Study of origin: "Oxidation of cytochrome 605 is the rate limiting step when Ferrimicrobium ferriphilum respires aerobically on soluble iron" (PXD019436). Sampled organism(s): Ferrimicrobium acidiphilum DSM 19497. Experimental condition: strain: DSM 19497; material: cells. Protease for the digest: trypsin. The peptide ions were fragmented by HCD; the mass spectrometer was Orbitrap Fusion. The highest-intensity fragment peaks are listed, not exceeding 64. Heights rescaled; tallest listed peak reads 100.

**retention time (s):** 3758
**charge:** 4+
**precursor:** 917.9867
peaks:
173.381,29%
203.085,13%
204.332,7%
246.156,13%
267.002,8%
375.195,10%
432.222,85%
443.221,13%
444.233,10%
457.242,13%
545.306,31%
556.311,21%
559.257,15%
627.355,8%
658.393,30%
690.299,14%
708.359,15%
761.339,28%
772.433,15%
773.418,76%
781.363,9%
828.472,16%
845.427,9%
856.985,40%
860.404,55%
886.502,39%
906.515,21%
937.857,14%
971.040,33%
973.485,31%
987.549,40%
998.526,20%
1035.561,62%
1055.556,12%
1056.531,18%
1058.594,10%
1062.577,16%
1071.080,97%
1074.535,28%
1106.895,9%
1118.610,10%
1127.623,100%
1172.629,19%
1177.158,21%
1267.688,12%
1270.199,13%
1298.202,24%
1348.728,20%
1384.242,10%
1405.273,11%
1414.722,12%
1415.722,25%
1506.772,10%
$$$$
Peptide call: AMLQDMAVLTGGQVIAEEVGLKLENATLDLLGEAR 99%
Molecular formula: C158H270N42O53S2
Precursor error: +0.3 ppm
Intensity explained: 80%
Bond coverage: 26 of 34
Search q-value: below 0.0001
Source protein: Chaperonin GroEL (groEL2, A0A0D8FX83)
Location: 285-319
Taxon: Ferrimicrobium acidiphilum
Measured neutral mass: 3667.918 Da
Annotated peaks:
- y(2), 246.156
- y(3), 375.195
- y(4), 432.222
- y(5), 545.306
- y(6), 658.393
- y(7), 773.418
- y(8), 886.502
- y(9), 987.549
- y(10), 1058.594
- y(11), 1172.629
- y(15)^2+, 828.472
- y(16)^2+, 856.985
- y(17)^2+, 906.515
- y(18)^2+, 971.040
- y(19)^2+, 1035.561
- y(20)^2+, 1071.080
- y(21)^2+, 1127.623
- y(22)^2+, 1177.158
- y(25)^2+, 1298.202
- y(26)^2+, 1348.728
- y(27)^2+, 1405.273
- b(2), 203.085
- b(4), 444.233
- b(5), 559.257
- b(6), 690.299
- b(7), 761.339
- b(8), 860.404
- b(9), 973.485
- b(10), 1074.535
- b(14), 1415.722
- y(20)-NH3^2+, 1062.577
- b(10)-H2O, 1056.531